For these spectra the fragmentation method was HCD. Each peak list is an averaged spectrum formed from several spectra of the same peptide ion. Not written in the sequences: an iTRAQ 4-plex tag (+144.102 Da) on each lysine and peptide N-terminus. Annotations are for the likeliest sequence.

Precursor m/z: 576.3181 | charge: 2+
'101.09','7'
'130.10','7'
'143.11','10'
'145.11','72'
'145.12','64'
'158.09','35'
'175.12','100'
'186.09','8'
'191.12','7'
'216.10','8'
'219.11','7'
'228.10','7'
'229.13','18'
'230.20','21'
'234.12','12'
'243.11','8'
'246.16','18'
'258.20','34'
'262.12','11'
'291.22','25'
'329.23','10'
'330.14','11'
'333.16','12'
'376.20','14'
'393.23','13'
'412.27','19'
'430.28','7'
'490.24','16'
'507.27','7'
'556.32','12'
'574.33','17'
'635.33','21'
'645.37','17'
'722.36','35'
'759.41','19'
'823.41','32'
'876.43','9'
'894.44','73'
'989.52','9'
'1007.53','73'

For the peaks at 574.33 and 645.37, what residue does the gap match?
They sit 71.04 apart, and that matches alanine (A) (residue mass 71.04).

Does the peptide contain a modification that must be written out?
None.

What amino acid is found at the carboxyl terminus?
R, that is, arginine.

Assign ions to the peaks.
- 145.11: whole tag
- 158.09: y1-NH3
- 175.12: y1
- 186.09: int. AN
- 191.12: int. FA-CO
- 216.10: int. SGA
- 219.11: int. FA
- 229.13: y2-NH3
- 230.20: a1
- 234.12: int. NF-CO
- 243.11: int. GAN
- 246.16: y2
- 258.20: b1
- 262.12: int. NF
- 329.23: b2
- 330.14: int. SGAN
- 333.16: int. ANF
- 376.20: y3-NH3
- 393.23: y3
- 412.27: b3-H2O
- 430.28: b3
- 490.24: y4-NH3
- 507.27: y4
- 556.32: b5-H2O
- 574.33: b5
- 635.33: y6
- 645.37: b6
- 722.36: y7
- 759.41: b7
- 823.41: y8
- 876.43: y9-H2O
- 894.44: y9

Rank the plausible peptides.
LATSGANFAR
Estimated probability: 0.99
Alternatives: none